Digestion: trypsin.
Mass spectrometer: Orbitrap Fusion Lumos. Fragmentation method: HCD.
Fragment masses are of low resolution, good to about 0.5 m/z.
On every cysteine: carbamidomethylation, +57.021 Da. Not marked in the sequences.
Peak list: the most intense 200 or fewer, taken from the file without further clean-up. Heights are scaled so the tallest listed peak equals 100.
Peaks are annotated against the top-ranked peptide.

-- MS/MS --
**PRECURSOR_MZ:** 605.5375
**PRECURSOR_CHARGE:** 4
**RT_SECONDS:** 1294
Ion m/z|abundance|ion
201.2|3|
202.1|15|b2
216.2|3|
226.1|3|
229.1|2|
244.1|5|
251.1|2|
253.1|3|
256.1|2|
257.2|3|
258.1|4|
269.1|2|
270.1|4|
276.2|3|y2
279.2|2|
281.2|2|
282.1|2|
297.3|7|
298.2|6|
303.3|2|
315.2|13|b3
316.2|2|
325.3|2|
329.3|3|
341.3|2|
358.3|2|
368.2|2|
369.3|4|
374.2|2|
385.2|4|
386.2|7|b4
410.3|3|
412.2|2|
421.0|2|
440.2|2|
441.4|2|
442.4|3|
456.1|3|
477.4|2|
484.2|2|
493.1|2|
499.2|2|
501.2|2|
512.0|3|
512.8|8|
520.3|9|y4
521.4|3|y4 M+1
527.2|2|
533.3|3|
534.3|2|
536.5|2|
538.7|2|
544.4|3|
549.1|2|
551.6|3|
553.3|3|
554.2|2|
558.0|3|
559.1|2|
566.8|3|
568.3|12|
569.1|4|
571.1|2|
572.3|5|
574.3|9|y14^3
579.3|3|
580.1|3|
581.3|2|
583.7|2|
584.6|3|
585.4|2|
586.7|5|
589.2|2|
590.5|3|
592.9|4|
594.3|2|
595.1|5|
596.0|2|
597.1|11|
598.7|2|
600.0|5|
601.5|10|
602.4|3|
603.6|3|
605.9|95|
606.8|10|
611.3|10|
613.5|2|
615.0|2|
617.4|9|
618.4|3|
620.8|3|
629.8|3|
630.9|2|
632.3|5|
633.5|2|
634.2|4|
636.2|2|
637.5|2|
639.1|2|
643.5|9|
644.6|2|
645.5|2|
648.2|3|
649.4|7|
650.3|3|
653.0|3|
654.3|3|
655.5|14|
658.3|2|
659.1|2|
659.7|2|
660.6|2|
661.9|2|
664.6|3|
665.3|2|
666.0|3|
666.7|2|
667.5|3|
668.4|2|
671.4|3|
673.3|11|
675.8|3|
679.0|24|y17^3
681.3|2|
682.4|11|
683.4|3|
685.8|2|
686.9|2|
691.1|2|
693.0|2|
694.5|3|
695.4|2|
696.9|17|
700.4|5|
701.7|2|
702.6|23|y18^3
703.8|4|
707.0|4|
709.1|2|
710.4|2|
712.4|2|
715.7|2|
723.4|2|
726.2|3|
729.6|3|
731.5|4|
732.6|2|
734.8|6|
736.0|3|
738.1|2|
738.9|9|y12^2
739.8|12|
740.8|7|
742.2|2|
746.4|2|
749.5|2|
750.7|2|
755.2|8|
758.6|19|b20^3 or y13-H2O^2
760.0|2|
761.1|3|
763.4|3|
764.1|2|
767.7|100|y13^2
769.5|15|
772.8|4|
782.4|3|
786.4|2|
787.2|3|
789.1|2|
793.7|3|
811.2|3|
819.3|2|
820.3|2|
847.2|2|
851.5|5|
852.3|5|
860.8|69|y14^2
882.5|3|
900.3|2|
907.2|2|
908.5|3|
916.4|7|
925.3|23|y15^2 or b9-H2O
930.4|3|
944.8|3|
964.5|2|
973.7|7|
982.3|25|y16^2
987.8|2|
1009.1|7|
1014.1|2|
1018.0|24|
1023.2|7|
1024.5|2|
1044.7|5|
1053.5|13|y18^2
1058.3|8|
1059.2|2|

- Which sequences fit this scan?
  - NSLAANEWGNEEREGKNPFEK: very strong